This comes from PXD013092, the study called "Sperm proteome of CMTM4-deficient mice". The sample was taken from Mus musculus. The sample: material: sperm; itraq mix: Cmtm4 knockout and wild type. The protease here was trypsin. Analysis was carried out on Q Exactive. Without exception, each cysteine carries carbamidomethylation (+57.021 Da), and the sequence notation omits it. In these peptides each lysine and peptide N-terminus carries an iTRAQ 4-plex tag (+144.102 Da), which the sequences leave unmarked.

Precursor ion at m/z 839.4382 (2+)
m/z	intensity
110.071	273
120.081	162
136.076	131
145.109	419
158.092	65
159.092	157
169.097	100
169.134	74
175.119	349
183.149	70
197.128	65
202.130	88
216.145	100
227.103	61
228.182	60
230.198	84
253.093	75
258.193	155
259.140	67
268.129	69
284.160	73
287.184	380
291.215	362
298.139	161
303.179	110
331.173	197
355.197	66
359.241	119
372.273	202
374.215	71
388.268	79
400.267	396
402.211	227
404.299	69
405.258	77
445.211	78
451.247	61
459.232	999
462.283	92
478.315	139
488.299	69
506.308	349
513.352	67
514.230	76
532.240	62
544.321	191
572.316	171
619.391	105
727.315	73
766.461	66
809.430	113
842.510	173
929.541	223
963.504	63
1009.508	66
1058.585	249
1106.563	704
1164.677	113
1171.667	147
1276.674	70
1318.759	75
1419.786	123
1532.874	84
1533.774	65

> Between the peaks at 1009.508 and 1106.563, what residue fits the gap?
A gap of 97.055 fits proline (P), residue mass 97.053.

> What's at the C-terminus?
The residue is arginine (R).

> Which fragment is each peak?
  175.119 y1
  809.430 y6
  1009.508 y8
  1106.563 y9
  1276.674 y11
  202.130 b1
  331.173 b2
  402.211 b3
  459.232 b4
  572.316 b5
  158.092 y1-17
  259.140 y2-17
  303.179 a2
  374.215 a3
  544.321 a5
  298.139 PAE internal
  445.211 PAEF internal
  532.240 PAEFS internal
  120.081 F immonium
  159.092 W immonium
  145.109 whole tag

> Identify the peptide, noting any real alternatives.
GEAGIPAEFSIWTR, confident, 99%

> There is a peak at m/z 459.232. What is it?
m/z 459.232 is due to b4, that is, the first 4 residues (GEAG), charge 1+.